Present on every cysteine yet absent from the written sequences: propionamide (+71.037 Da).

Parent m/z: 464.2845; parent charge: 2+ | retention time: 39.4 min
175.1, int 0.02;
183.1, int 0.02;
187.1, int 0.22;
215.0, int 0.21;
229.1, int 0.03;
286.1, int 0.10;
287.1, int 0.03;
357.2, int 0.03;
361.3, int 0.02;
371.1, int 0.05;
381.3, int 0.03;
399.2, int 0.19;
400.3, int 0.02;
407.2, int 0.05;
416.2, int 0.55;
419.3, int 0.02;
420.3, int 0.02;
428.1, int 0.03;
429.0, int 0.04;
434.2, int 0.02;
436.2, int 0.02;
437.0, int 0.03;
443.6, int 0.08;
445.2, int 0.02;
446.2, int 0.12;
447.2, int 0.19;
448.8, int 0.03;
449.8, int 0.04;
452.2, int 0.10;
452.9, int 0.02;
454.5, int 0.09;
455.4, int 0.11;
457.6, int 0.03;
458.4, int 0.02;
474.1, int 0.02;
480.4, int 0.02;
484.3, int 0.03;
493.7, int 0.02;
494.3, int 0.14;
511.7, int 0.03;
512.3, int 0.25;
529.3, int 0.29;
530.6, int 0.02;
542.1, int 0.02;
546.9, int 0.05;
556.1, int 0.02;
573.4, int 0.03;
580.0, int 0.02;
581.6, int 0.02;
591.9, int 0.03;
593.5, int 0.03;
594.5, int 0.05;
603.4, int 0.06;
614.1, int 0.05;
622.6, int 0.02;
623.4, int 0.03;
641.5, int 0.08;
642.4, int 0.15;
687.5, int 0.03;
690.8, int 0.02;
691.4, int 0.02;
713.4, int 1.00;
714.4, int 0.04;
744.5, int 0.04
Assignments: 175.1: y1, 187.1: a2, 215.0: b2, 286.1: b3, 381.3: b4-H2O, 399.2: b4, 400.3: b4 M+1, 416.2: y4, 455.4: precursor-H2O++, 484.3: a5, 494.3: b5-H2O, 512.3: b5, 529.3: y5, 642.4: y6, 713.4: y7, 714.4: y7 M+1
Assignment: TIALLPGSR, very strong, 99%
Modifications: none
Elemental formula: C41H74N12O12
Calculated mass: 926.5549 Da
Backbone bonds with an ion: 5 of 8
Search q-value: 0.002
Precursor neutral mass: 926.554 Da
Residues the ladder does not order: T1-I2, P6-S8

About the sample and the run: Metaproteomics of a methanogenic limonene-degrading enrichment culture containing Methanosaeta and the Omnitrophica (OP3) epibiont Candidatus Velamenicoccus archaeovorus, to study its predatory metabolism. Two replicate cultures were split by differential centrifugation into three cell fractions (10kS cells, 100S aggregates, 100S cells), each separated by SDS-PAGE into 10 gel slices. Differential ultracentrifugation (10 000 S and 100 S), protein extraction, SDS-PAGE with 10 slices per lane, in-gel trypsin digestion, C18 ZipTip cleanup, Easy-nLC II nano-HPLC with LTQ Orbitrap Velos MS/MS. Conditions of this sample: run type: fraction series; organism: Methanosaeta and Candidatus Velamenicoccus archaeovorus (enrichment culture); material: cells; medium: methanogenic medium with limonene as carbon source; extract: 10 000 S pellet (10kS cells); fraction: gel slice 02. Proteins were subjected to digestion with trypsin. Data were collected with CID fragmentation on LTQ Orbitrap Velos. Fragments were measured at unit resolution, so match them within 0.5 m/z.